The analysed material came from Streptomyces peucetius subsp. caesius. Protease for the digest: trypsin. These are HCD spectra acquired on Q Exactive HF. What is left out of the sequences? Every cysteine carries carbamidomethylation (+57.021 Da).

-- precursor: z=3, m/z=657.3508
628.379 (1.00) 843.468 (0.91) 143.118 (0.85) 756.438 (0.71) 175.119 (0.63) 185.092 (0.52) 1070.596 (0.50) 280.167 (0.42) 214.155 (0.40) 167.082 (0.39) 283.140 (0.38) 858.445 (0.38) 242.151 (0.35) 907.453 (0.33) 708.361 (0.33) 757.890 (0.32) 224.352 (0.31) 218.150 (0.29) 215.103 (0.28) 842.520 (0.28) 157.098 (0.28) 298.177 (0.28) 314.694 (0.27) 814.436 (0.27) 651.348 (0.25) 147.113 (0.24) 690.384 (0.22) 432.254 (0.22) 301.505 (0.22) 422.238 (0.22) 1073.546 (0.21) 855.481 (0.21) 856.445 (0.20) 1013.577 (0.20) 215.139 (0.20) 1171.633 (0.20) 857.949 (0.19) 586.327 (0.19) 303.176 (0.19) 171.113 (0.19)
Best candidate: SAPSLVDETGGLSGAPVKER [90%]
Chemical formula: C83H140N24O31
Monoisotopic mass: 1969.0116 Da
Matched intensity: 71%
Bonds covered: 12 of 19
Fragment matches: 143.118 int GL-CO | 157.098 int PS-CO | 167.082 int PS-H2O | 171.113 int GL | 175.119 y1+ | 185.092 int PS | 215.103 int VD | 280.167 int PSL-H2O | 298.177 int PSL | 314.694 y5++ | 422.238 y8++ | 432.254 y3+ | 586.327 y12++ | 628.379 y5+ | 651.348 precursor-H2O+++ | 708.361 y14++ | 756.438 y7+ | 757.890 y15++ | 814.436 y16++ | 843.468 y8+ | 857.949 y17++ | 858.445 y17++ 13C | 1013.577 y10+ | 1070.596 y11+ | 1171.633 y12+